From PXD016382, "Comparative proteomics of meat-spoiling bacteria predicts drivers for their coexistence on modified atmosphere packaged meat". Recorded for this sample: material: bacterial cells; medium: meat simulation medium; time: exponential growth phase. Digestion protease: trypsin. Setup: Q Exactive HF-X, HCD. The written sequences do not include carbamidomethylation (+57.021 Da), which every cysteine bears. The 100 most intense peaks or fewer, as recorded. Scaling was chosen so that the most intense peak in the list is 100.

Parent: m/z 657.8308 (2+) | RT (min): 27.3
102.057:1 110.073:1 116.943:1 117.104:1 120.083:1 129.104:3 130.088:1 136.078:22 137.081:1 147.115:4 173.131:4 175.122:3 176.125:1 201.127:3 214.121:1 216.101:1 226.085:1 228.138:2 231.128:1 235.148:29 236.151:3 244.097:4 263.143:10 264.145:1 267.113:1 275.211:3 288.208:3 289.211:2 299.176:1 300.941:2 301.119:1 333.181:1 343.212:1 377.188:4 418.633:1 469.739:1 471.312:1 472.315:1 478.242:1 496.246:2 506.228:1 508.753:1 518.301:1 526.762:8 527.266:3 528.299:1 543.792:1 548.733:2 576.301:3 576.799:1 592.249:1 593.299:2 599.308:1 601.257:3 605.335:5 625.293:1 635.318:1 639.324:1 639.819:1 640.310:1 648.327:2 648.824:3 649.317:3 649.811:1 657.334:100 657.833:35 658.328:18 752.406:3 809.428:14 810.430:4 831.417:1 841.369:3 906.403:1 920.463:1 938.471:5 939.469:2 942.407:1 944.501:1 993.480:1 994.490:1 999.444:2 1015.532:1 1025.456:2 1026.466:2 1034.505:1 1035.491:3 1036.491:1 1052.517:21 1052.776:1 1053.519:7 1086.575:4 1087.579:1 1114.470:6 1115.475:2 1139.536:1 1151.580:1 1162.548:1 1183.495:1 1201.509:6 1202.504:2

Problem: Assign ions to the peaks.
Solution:
y1 +K 147.115
y2 +K 275.211
y5 +GGE 518.301
y6 +S 605.335
y7 +F 752.406
y8 +G 809.428
y9 +E 938.471
y9++ 469.739
y10 +N 1052.517
y10++ 526.762
y11 +V 1151.580
y11++ 576.301
b2 +YV 263.143
b3 +N 377.188
b4 +E 506.228
y1-H2O 129.104
y1-NH3 130.088
y9-H2O 920.463
y10-H2O 1034.505
y10-NH3 1035.491
a2 235.148
p-H2O++ 648.824
p-NH3++ 649.317
p++ 657.833
int. VN 214.121
int. NE-CO 216.101
int. NE-H2O 226.085
int. NE 244.097
int. NEG 301.119
Imm-E 102.057
Imm-F 120.083
Imm-Y 136.078
Imm-Y M+1 137.081
a2 M+1 236.151
b2 M+1 264.145
y10++ M+1 527.266
y11++ M+1 576.799
y8 M+1 810.430
y9 M+1 939.469
y10-NH3 M+1 1036.491
y10 M+1 1053.519

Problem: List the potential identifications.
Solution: YVNEGFSGGEKK
Probability: 0.99

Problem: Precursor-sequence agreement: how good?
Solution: Calculated m/z: 657.8199; error: +16.6 ppm.

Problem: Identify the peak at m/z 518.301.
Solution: m/z 518.301 is identified as y5, representing the last 5 residues (GGEKK), charge 1+.

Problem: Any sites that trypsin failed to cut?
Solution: 1 altogether: after K11.

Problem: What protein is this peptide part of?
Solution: Fe-S cluster assembly ATPase SufC (sufC, A0A291KH10, Brochothrix thermosphacta), residues 143 to 154.